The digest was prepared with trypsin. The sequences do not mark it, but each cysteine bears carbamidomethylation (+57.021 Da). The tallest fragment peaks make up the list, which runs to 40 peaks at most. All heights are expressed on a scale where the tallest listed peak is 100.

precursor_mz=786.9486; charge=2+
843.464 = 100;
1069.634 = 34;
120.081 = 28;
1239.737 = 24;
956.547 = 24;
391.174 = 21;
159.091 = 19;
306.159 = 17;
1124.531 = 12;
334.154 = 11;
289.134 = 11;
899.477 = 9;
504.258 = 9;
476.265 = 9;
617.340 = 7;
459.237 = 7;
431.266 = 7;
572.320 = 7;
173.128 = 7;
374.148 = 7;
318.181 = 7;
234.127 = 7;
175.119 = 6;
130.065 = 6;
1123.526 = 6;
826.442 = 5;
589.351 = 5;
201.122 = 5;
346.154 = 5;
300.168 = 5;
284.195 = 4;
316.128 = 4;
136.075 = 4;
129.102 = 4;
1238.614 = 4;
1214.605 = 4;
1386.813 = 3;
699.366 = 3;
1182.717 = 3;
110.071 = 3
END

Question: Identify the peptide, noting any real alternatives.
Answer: WFGILIPATLQSAR (almost certain, 99%)

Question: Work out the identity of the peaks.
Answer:
175.119: y_1
843.464: y_8
956.547: y_9
1069.634: y_10
1182.717: y_11
1239.737: y_12
1386.813: y_13
334.154: b_2
391.174: b_3
504.258: b_4
617.340: b_5
826.442: y_8-NH3
306.159: a_2
476.265: a_4
589.351: a_5
284.195: int. GIL
318.181: int. FGI
431.266: int. FGIL
120.081: Imm-F
159.091: Imm-W

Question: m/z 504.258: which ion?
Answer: Peak m/z 504.258 -> b_4: the first 4 residues (WFGI), charge 1+.

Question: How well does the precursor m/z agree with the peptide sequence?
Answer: With a calculated m/z of 786.9485, the error comes to +0.2 ppm.